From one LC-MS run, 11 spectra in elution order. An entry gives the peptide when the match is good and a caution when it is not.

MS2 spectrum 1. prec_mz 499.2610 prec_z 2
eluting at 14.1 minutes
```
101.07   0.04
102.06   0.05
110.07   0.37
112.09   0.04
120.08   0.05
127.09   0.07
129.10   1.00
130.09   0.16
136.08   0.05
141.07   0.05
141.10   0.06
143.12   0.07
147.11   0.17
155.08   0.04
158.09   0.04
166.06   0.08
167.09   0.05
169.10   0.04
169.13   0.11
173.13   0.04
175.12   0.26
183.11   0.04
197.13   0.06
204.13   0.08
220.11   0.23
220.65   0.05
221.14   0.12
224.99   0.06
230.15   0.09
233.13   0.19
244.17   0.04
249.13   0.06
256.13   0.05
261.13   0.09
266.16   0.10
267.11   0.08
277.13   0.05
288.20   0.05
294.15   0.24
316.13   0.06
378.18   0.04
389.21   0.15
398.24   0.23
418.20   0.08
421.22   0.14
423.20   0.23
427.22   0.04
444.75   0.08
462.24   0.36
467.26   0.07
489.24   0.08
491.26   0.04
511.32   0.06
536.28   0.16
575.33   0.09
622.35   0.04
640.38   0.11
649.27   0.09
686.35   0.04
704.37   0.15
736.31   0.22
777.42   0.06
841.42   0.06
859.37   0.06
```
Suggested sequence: [Carbamidomethyl]-VHEIPAM[Oxidation]K (75%) or [Carbamidomethyl]-VHEIP[Oxidation]AMK (15%)
The doubt is over which residue is modified.
Fragment matches, assuming the first: immonium E 102.06, immonium H 110.07, a1 129.10, y1-NH3 130.09, internal PA-CO 141.10, y1 147.11, internal PA 169.10, y2-CH4SO 230.15, a2 266.16, internal HE 267.11, b2 294.15, internal PAM[Oxidation] 316.13, y7-CH4SO^2+ 389.21, y4-CH4SO 398.24, y7^2+ 421.22, b3 423.20, y4 462.24, prec-CH4SO^2+ 467.26, y5-CH4SO 511.32, b4 536.28, y5 575.33, b6-H2O 686.35, b6 704.37, y7 841.42

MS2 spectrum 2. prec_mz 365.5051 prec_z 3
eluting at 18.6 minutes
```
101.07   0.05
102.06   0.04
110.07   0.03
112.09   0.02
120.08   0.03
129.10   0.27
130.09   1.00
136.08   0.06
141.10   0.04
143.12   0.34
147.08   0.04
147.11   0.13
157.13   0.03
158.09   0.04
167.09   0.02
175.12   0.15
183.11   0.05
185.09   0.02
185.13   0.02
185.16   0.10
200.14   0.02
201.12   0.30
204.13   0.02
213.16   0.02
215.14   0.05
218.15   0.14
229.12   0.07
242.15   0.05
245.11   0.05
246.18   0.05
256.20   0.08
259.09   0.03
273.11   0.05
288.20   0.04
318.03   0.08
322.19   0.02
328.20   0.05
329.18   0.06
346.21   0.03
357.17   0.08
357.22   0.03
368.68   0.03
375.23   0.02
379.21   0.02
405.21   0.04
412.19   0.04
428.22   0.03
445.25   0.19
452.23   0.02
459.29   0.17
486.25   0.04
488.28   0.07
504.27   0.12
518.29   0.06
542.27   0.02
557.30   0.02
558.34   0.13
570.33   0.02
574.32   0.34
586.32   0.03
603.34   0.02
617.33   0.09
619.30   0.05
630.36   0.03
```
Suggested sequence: SSPSH[Carbamidomethyl]YGFR (40%) or EEETTEEVK picked at isotope +1 (15%)
The evidence is split between these peptides.
Fragment matches, assuming the first: immonium H 110.07, immonium R-NH3 112.09, immonium F 120.08, immonium Y 136.08, a2 147.08, y1-NH3 158.09, y1 175.12, y2 322.19, y5^2+ 368.68, y3 379.21, y6^2+ 412.19, y4 542.27

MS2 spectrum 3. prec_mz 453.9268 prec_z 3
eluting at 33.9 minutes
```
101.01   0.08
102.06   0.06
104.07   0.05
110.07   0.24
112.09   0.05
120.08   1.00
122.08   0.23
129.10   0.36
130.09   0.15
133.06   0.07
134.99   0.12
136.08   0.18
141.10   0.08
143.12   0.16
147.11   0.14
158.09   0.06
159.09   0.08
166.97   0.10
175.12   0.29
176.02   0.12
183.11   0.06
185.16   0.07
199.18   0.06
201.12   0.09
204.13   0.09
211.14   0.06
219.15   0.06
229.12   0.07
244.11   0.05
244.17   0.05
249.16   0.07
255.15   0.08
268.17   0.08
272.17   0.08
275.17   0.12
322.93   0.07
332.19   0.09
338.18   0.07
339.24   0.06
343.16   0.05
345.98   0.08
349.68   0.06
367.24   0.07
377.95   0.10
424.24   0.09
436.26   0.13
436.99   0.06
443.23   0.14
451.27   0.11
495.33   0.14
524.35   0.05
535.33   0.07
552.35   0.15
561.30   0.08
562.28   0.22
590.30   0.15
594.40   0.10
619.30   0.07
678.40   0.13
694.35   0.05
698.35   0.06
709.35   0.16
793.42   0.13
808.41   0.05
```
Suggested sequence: [Carbamidomethyl]-KGPLVVFGTEGAK (65%) or K[Carbamidomethyl]GPLVVFGTEGAK (5%)
The doubt is over which residue is modified.
Fragment matches, assuming the first: immonium E 102.06, immonium F 120.08, y1-H2O 129.10, y1-NH3 130.09, y1 147.11, y2-NH3 201.12, b5-NH3^2+ 268.17, y3 275.17, b4-NH3 436.26, a5 524.35, b5-NH3 535.33, b5 552.35, y6 562.28, y7 709.35, y8 808.41

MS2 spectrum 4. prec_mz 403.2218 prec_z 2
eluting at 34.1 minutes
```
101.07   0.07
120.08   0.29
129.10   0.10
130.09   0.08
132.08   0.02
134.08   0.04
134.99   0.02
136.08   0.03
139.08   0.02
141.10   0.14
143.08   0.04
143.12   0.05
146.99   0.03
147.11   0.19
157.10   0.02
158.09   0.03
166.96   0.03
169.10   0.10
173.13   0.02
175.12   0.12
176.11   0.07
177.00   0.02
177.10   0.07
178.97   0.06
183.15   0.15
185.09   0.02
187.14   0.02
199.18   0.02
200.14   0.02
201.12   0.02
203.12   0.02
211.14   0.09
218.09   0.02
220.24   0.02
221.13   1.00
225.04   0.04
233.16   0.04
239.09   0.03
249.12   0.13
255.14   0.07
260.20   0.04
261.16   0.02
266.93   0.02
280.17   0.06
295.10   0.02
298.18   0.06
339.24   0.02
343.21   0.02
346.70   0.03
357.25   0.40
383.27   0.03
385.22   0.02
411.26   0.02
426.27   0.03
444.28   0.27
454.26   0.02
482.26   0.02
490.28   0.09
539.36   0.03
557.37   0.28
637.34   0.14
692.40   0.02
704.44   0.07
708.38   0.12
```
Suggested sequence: PAFFAPR (98%)
Monoisotopic mass: 804.4283 Da; Precursor mass error: +1.0 ppm; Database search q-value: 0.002
Fragment matches: immonium F 120.08, a2 141.10, y1-NH3 158.09, b2 169.10, y1 175.12, y2-NH3 255.14, y3 343.21, y4 490.28, y5 637.34, y6 708.38

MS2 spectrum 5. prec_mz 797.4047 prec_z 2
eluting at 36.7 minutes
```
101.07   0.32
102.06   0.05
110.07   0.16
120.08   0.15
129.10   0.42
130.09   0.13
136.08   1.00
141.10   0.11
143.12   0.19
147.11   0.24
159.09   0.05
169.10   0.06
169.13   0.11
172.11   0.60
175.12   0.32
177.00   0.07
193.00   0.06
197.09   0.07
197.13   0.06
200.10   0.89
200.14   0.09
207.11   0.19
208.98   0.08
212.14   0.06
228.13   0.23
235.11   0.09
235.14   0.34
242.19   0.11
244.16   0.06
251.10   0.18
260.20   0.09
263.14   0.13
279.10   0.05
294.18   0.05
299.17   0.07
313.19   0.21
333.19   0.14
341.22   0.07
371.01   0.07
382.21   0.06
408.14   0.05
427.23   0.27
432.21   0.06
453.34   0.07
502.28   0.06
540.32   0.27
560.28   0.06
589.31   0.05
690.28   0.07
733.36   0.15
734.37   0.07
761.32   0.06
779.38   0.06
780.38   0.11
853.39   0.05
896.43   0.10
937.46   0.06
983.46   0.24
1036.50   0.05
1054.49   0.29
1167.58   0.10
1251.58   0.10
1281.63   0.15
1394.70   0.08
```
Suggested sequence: [Carbamidomethyl]-AALNLASYGSSHAFK (75%)
Fragment matches: a1 101.07, immonium H 110.07, immonium F 120.08, y1-H2O 129.10, y1-NH3 130.09, immonium Y 136.08, y1 147.11, a2 172.11, b2 200.10, internal LN-CO 200.14, internal LN 228.13, internal SY 251.10, y2 294.18, internal ALN 299.17, b3 313.19, internal LNL 341.22, b4 427.23, y4 502.28, b5 540.32, y5 589.31, y7 733.36, y8 896.43, y9 983.46, y10 1054.49, y11 1167.58, y12 1281.63, y13 1394.70

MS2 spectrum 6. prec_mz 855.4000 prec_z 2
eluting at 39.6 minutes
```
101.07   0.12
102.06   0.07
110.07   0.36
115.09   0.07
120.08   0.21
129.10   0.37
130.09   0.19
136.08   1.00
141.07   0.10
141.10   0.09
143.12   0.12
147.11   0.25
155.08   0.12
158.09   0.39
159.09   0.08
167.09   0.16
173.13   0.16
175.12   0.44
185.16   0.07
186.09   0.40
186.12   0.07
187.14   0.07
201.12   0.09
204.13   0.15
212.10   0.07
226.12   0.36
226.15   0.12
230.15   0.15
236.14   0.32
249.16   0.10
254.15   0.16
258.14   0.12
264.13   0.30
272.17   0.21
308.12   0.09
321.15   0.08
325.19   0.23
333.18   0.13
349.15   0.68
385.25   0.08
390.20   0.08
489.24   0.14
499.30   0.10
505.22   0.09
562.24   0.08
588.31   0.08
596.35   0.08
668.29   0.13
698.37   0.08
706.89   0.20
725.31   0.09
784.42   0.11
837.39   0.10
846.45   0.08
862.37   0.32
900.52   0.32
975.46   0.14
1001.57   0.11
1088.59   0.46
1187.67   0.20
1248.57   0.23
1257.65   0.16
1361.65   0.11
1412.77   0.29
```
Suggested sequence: NAYIC[Carbamidomethyl]LIH[Carbamidomethyl]YGDGEK (50%) or NAYIC[Carbamidomethyl]LIHYGD[Carbamidomethyl]GEK (15%) or NAYIC[Carbamidomethyl]LIHYGDGE[Carbamidomethyl]K (5%)
The doubt is over which residue is modified.
Fragment matches, assuming the first: immonium E 102.06, immonium H 110.07, y1-H2O 129.10, y1-NH3 130.09, immonium Y 136.08, y1 147.11, a2 158.09, b2 186.09, y2-H2O 258.14, a3 321.15, y3 333.18, b3 349.15, y5 505.22, y6 668.29, y7 862.37, y8 975.46, y10 1248.57, y11 1361.65

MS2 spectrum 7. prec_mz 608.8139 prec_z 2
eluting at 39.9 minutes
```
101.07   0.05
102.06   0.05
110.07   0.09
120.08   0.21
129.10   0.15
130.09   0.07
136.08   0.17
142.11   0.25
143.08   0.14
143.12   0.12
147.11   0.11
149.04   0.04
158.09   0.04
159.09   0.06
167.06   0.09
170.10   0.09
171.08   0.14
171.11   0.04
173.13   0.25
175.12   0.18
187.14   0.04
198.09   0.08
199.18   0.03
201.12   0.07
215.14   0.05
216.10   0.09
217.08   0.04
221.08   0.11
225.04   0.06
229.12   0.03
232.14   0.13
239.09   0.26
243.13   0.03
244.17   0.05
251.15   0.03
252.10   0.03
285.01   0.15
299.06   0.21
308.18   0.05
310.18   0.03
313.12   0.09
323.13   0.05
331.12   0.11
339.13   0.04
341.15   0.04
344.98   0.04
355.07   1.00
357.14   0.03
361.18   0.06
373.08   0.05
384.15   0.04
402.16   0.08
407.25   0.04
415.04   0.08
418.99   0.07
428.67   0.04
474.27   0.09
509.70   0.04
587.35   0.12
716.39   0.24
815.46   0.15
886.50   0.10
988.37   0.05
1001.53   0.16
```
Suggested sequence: [Carbamidomethyl]-GTDAVEILEGR (65%)
Fragment matches: immonium E 102.06, y1-NH3 158.09, y1 175.12, b2-H2O 198.09, b2 216.10, y2 232.14, b3-H2O 313.12, b3 331.12, y3 361.18, b4-H2O 384.15, b4 402.16, y4 474.27, y5 587.35, y6 716.39, y7 815.46, y8 886.50, y9 1001.53

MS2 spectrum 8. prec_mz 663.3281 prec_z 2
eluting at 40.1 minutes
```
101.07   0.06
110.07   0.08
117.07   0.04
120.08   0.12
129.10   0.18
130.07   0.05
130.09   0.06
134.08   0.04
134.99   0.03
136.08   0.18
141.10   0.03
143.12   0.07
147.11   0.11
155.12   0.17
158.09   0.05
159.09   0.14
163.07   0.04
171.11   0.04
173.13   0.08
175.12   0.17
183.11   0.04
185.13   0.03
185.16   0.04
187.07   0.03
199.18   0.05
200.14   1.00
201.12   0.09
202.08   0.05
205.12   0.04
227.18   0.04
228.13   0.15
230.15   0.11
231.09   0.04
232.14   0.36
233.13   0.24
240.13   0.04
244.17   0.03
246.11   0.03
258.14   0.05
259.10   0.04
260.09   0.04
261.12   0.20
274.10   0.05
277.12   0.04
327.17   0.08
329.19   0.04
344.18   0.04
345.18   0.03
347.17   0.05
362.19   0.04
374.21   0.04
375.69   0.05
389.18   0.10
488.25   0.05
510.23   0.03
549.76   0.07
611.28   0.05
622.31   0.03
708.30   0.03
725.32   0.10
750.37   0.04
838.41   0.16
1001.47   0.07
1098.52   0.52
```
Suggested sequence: [Carbamidomethyl]-GIPYLNTYDGR (70%)
Fragment matches: immonium Y 136.08, y1-NH3 158.09, y1 175.12, a2 200.14, b2 228.13, y2 232.14, internal PY-CO 233.13, internal PY 261.12, y3 347.17, internal IPY 374.21, b4 488.25, y4 510.23, y9^2+ 549.76, y5 611.28, y6-NH3 708.30, y6 725.32, y7 838.41, y8 1001.47, y9 1098.52

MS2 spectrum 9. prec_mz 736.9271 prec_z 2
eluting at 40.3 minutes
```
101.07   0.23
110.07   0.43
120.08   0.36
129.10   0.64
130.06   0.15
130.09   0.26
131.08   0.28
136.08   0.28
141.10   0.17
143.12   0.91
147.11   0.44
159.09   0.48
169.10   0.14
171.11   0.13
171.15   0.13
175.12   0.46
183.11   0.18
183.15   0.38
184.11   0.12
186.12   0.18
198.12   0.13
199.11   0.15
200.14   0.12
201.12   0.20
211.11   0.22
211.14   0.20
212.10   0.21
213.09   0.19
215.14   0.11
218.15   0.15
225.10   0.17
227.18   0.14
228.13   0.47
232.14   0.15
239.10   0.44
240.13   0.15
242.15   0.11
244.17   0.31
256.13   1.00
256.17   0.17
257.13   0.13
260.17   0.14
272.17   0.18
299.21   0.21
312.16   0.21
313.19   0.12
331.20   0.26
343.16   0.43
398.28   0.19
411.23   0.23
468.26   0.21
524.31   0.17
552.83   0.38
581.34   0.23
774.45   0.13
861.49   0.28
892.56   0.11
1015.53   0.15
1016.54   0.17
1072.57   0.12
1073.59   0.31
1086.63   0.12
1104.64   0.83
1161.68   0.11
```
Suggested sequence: [Carbamidomethyl]-TPLPDVVIIHSPK (45%)
Fragment matches: immonium H 110.07, y1-H2O 129.10, y1-NH3 130.09, a1 131.08, y1 147.11, a2 228.13, y2 244.17, b2 256.13, internal PDV 312.16, y3-H2O 313.19, y3 331.20, internal PDVV 411.23, y4 468.26, internal PDVVI 524.31, y10^2+ 552.83, y5 581.34, y8 892.56, y10-H2O 1086.63, y10 1104.64

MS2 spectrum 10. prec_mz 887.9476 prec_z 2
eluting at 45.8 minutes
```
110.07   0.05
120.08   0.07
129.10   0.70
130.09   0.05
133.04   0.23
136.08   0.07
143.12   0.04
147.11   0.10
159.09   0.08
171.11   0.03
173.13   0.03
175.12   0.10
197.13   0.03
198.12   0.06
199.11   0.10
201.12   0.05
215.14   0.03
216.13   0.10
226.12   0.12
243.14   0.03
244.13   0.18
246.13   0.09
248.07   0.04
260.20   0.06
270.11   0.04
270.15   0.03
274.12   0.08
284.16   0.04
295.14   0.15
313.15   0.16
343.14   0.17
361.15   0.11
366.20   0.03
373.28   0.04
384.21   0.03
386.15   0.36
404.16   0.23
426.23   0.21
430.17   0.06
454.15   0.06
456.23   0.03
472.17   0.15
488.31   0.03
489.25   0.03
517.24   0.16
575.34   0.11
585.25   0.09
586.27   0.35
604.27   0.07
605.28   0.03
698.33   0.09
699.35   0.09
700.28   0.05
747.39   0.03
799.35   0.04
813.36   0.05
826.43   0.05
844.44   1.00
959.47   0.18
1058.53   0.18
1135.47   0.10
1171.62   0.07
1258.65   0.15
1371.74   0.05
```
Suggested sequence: [Carbamidomethyl]-VSC[Carbamidomethyl]LSIVDPGDSDIIK (75%)
Fragment matches: a1 129.10, y1-NH3 130.09, immonium C(cam) 133.04, y1 147.11, internal LS-CO 173.13, internal LS 201.12, a2 216.13, b2-H2O 226.12, b2 244.13, internal C[Carbamidomethyl]L-CO 246.13, internal SC[Carbamidomethyl] 248.07, y2 260.20, internal DPG 270.11, internal C[Carbamidomethyl]L 274.12, internal SC[Carbamidomethyl]L-H2O 343.14, internal SC[Carbamidomethyl]L 361.15, y3 373.28, b3-H2O 386.15, b3 404.16, internal PGDSD 472.17, y4 488.31, a4 489.25, b4 517.24, y5 575.34, internal PGDSDI 585.25, b5-H2O 586.27, b5 604.27, b6-H2O 699.35, y7 747.39, y8-H2O 826.43, y8 844.44, y9 959.47, y10 1058.53, y11 1171.62, y12 1258.65, y13 1371.74

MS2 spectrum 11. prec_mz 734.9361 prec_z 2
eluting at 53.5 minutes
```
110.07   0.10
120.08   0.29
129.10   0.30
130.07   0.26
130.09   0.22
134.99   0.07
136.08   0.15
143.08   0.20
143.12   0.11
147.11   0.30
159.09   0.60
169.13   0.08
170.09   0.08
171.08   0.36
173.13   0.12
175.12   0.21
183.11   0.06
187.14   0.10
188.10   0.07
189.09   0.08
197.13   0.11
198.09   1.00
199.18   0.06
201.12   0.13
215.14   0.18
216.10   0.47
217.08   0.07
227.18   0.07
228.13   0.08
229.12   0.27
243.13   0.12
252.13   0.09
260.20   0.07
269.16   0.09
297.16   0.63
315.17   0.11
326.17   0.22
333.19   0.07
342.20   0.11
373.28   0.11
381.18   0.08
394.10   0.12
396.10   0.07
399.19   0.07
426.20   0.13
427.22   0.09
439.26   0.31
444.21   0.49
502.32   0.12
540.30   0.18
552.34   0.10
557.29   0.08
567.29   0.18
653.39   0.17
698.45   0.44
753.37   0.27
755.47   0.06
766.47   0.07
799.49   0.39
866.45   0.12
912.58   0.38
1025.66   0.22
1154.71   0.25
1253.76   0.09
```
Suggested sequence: [Carbamidomethyl]-GTVEIITPVELIK (65%)
Fragment matches: y1-H2O 129.10, y1-NH3 130.09, y1 147.11, internal PV-CO 169.13, internal TV-CO 173.13, internal TV-H2O 183.11, internal IT-CO 187.14, a2 188.10, internal PV 197.13, b2-H2O 198.09, internal II-CO 199.18, internal TV 201.12, internal IT 215.14, b2 216.10, internal II 227.18, internal VE 229.12, internal EI 243.13, y2 260.20, b3-H2O 297.16, b3 315.17, internal PVE 326.17, internal VEI 342.20, y3 373.28, b4-H2O 426.20, internal TPVE 427.22, internal PVEL 439.26, b4 444.21, y4 502.32, b5 557.29, y6 698.45, y7 799.49, y8 912.58, y9 1025.66, y10 1154.71, y11 1253.76

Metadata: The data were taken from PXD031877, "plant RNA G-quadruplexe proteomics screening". Derived from Arabidopsis thaliana. Conditions of this sample: material: 7-day-old seedling lysate. The digesting enzyme was trypsin. Note that the instrument was Q Exactive HF-X.